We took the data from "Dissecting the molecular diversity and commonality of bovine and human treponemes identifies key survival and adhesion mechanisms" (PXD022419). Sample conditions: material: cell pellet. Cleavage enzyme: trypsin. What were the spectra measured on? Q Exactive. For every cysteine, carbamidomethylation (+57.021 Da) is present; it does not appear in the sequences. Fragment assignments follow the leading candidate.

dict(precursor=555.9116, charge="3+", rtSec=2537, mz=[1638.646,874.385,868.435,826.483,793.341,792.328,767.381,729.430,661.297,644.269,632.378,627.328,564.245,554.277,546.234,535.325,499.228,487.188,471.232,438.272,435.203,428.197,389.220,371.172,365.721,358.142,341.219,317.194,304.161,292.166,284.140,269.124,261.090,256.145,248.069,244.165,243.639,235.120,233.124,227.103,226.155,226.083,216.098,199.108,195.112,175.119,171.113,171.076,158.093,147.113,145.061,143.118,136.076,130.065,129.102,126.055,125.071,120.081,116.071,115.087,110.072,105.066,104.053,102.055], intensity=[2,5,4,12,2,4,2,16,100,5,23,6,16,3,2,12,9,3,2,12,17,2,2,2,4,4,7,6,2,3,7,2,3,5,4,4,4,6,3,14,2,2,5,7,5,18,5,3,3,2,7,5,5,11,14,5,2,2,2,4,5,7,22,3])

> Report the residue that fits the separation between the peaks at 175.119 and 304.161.
A difference of 129.042 is observed; it matches glutamate (E), residue mass 129.043.

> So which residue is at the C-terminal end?
That is arginine (R).

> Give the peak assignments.
E immonium = 102.06, M immonium = 104.05, int. SG = 145.06, y1-NH3 = 158.09, y1 = 175.12, int. PE-CO = 199.11, int. SGA = 216.10, int. KP = 226.16, int. PE = 227.10, b2 = 248.07, int. PW-CO = 256.15, int. EM = 261.09, int. PW = 284.14, y2 = 304.16, int. MPE = 358.14, int. PWS = 371.17, y3 = 435.20, int. PEME = 487.19, int. PWSGA = 499.23, y4-H2O = 546.23, y4 = 564.25, y5-NH3 = 644.27, y5 = 661.30, y6 = 792.33, b8 = 874.39

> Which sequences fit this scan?
* SCKPWSGAMPEMER	99%

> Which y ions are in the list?
y1, y2, y3, y4, y5 and y6.

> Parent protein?
2-hydroxyacyl-CoA dehydratase subunit D (fldB, A0A0B7GS50, Treponema phagedenis), residues 356 to 369.